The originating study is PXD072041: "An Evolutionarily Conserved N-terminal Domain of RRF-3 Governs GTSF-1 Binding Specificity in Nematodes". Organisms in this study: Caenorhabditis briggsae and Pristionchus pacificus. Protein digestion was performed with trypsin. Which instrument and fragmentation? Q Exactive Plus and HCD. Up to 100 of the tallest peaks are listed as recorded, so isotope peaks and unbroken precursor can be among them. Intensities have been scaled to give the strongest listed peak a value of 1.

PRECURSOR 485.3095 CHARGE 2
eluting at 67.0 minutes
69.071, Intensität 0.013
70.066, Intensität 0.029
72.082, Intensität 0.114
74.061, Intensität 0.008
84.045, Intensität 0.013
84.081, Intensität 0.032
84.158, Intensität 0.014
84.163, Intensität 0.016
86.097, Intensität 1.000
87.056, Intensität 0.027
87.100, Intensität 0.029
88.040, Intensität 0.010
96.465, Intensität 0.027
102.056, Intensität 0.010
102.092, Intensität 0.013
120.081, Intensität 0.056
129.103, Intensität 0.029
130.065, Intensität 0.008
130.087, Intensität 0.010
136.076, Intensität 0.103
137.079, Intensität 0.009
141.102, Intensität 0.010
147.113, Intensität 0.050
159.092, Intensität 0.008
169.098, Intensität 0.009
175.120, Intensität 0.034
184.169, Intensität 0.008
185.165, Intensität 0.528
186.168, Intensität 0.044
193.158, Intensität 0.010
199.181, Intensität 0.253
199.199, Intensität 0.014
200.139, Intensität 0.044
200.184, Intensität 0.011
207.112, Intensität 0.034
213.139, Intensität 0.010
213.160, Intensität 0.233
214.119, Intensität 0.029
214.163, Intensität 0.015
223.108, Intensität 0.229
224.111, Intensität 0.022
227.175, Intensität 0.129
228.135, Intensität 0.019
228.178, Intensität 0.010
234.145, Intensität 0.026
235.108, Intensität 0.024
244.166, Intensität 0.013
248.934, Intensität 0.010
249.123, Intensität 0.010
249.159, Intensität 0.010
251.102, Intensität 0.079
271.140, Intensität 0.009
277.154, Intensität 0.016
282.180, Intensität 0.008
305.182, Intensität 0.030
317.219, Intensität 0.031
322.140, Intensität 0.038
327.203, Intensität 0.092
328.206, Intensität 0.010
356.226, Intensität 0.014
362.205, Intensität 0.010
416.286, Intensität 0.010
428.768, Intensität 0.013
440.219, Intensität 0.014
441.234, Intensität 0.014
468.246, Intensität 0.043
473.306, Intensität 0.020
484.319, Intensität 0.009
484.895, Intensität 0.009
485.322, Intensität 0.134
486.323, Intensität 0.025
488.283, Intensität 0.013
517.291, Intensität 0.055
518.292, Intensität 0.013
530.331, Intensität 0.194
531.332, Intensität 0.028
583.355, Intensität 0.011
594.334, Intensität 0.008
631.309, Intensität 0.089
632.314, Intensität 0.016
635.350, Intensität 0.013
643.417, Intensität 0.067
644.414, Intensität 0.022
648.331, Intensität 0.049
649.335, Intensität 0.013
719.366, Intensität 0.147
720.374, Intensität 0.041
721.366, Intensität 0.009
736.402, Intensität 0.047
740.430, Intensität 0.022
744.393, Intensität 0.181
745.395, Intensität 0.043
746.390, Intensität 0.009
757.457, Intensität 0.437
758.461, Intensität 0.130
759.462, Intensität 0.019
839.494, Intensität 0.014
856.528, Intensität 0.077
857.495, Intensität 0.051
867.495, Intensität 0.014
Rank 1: IVNIGGVGIK
ID confidence: confident
Modifications: none; Elemental formula: C44H80N12O12; Share of listed intensity explained: 57%; Cleavages seen: 8 of 9
Marked peaks: 72.082 imm V, 84.081 imm K-NH3, 86.097 imm L/I, 87.056 imm N, 87.100 imm L/I+i, 129.103 y1-H2O, 130.087 y1-NH3, 147.113 y1, 185.165 a2, 186.168 a2+i, 200.139 int(NI-CO), 213.160 b2, 214.119 int(VN), 214.163 b2+i, 228.135 int(NI), 271.140 int(GGVG), 317.219 y3, 327.203 b3, 328.206 b3+i, 416.286 y4, 428.768 y9^2, 473.306 y5, 530.331 y6, 531.332 y6+i, 643.417 y7, 740.430 y8-NH3, 757.457 y8, 758.461 y8+i, 759.462 y8+2i, 839.494 y9-NH3, 856.528 y9